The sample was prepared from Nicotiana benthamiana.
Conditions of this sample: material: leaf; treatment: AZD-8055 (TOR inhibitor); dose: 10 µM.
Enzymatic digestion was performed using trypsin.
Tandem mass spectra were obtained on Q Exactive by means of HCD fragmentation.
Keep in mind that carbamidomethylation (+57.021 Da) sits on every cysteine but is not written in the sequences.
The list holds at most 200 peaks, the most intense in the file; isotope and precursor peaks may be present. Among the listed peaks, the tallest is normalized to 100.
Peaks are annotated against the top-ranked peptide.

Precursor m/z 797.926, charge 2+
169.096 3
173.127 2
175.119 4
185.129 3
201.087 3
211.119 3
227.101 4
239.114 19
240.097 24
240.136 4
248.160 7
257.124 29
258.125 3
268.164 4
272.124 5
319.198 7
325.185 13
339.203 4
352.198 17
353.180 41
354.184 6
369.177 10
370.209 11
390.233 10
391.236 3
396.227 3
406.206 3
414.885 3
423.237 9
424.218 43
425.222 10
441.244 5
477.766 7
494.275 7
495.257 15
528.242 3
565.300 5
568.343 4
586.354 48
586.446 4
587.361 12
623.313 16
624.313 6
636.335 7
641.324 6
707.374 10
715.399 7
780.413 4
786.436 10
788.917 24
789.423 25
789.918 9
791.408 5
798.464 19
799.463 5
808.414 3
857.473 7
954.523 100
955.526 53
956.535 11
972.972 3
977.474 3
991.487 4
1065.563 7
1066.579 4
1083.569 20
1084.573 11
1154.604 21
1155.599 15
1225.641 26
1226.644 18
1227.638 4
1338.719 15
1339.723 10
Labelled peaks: 248.160 [y2 +TK], 319.198 [y3 +A], 390.233 [y4 +A], 586.354 [y6 +PV], 715.399 [y7 +E], 786.436 [y8 +A], 857.473 [y9 +A], 954.523 [y10 +P], 477.766 [y10^2+], 1083.569 [y11 +E], 1154.604 [y12 +A], 1225.641 [y13 +A], 1338.719 [y14 +I], 257.124 [b2 +QQ], 370.209 [b3 +I], 441.244 [b4 +A], 641.324 [b6 +AE], 568.343 [y6-H2O], 1065.563 [y11-H2O], 239.114 [b2-H2O], 240.097 [b2-NH3], 352.198 [b3-H2O], 353.180 [b3-NH3], 423.237 [b4-H2O], 424.218 [b4-NH3], 494.275 [b5-H2O], 495.257 [b5-NH3], 623.313 [b6-H2O], 791.408 [b8-H2O], 991.487 [b10-H2O], 788.917 [p-H2O^2+], 169.096 [internal PA], 185.129 [internal IA], 201.087 [internal AE], 227.101 [internal EP], 240.136 [internal PAA], 268.164 [internal PVA], 272.124 [internal AAE], 339.203 [internal PVAA], 369.177 [internal AAEP], 565.300 [internal PAAEPV], 258.125 [b2 iso1], 354.184 [b3-NH3 iso1], 391.236 [y4 iso1], 425.222 [b4-NH3 iso1], 587.361 [y6 iso1], 624.313 [b6-H2O iso1], 789.423 [p-H2O^2+ iso1], 789.918 [p-H2O^2+ iso2], 955.526 [y10 iso1], 956.535 [y10 iso2], 1084.573 [y11 iso1], 1155.599 [y12 iso1], 1226.644 [y13 iso1], 1227.638 [y13 iso2], 1339.723 [y14 iso1]
Assignment: QQIAAEPAAEPVAATK
Confidence: 99%
Could also be: none in contention
PTMs: none | Chemical formula: C69H115N19O24 | Calculated monoisotopic mass: 1593.8362 Da | Intensity explained: 89% | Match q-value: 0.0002